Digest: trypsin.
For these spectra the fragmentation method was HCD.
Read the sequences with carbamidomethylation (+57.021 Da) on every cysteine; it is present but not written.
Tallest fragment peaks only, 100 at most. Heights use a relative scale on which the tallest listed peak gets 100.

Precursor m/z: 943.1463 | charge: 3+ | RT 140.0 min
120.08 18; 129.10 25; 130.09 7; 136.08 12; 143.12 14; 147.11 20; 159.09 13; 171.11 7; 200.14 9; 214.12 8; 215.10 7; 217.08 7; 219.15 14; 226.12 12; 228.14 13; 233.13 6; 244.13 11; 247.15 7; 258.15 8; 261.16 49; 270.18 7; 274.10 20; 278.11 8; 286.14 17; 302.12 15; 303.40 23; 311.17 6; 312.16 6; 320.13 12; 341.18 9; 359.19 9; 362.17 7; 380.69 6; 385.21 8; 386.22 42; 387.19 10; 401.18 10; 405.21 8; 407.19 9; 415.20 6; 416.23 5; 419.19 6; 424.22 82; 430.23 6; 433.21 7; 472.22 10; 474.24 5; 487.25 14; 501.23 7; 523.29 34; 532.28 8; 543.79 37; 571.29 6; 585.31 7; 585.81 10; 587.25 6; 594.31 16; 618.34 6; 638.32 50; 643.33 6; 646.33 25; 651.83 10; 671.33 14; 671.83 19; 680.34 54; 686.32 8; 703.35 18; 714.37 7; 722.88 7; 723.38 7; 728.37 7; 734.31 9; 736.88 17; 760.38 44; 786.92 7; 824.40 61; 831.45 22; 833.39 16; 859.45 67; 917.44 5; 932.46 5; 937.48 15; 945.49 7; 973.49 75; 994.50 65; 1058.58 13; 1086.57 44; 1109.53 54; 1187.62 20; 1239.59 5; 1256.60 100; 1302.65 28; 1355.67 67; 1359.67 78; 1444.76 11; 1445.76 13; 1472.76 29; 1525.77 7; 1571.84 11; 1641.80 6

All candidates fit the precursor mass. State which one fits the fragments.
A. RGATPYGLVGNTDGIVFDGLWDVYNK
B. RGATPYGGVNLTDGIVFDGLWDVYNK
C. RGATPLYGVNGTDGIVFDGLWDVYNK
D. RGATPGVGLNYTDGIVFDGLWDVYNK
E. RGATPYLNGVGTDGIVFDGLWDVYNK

RGATPYGGVNLTDGIVFDGLWDVYNK (B). b and y ions matched in the spectrum: 26 for A, 32 for B, 24 for C, 24 for D and 25 for E.

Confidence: secure
Fragment ions:
y1	147.11
y2	261.16
y3	424.22
y4	523.29
y5	638.32
y6	824.40
y7	937.48
y8	994.50
y9	1109.53
y10	1256.60
y11	1355.67
y13	1525.77
b4	386.22
b6	646.33
b7	703.35
b8	760.38
b8²⁺	380.69
b9	859.45
b9²⁺	430.23
b10	973.49
b10²⁺	487.25
b11	1086.57
b11²⁺	543.79
b12	1187.62
b12²⁺	594.31
b13	1302.65
b13²⁺	651.83
b14	1359.67
b14²⁺	680.34
b15	1472.76
b15²⁺	736.88
b16	1571.84
y1-H2O	129.10
y1-NH3	130.09
y2-NH3	244.13
y3-NH3	407.19
b12-H2O²⁺	585.31
b14-H2O²⁺	671.33
b14-NH3²⁺	671.83
b15-NH3²⁺	728.37
a6	618.34
a9	831.45
a10	945.49
a11	1058.58
a15	1444.76
internal GI-CO	143.12
internal GI	171.11
internal NL-CO	200.14
internal VN	214.12
internal DV	215.10
internal TD	217.08
internal VF-CO	219.15
internal NL	228.14
internal VF	247.15
internal GIV	270.18
internal TDG	274.10
internal YN	278.11
internal DGI	286.14
internal WD	302.12
internal FDG	320.13
internal TPY	362.17
internal DGIV	385.21
internal LTDG	387.19
internal WDV	401.18
internal LWD	415.20
internal TPYG	419.19
internal ATPY	433.21
internal DGLW	472.22
internal PYGGV	474.24
F immonium	120.08
Y immonium	136.08
W immonium	159.09
b12-H2O²⁺ iso1	585.81
a15 iso1	1445.76